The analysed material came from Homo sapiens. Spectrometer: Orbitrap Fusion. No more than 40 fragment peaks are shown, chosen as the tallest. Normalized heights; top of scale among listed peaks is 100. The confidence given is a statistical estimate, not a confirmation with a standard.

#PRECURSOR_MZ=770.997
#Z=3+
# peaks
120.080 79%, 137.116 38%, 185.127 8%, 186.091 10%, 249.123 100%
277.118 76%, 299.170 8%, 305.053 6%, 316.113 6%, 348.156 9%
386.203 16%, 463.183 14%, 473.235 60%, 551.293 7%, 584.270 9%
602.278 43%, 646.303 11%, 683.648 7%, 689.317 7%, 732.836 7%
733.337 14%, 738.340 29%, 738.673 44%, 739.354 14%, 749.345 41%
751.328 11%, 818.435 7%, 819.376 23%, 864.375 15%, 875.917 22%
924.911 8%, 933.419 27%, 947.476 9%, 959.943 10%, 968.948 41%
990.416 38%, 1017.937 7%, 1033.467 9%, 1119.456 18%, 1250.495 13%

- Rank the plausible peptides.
  FEADLK[Label:13C(6)15N(2)]DK[Label:13C(6)15N(2)]MEGS[Phospho]DFESSGGR[Label:13C(6)15N(4)]
Confidence: 99%
Close rivals: none

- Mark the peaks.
  185.127	y1
299.170	y3
386.203	y4
473.235	y5
602.278	y6
749.345	y7
864.375	y8
924.911	y16^2+
1017.937	y18^2+
277.118	b2
348.156	b3
463.183	b4
584.270	y6-H2O
990.416	y10-H3PO4
1119.456	y11-H3PO4
1250.495	y12-H3PO4
751.328	y14-H3PO4^2+
819.376	y15-H3PO4^2+
875.917	y16-H3PO4^2+
968.948	y18-H3PO4^2+
1033.467	y19-H3PO4^2+
732.836	b13-H3PO4^2+
249.123	a2
738.340	prec-H3PO4^3+
316.113	internal EAD
120.080	Imm-F
738.673	prec-H3PO4^3+ iso1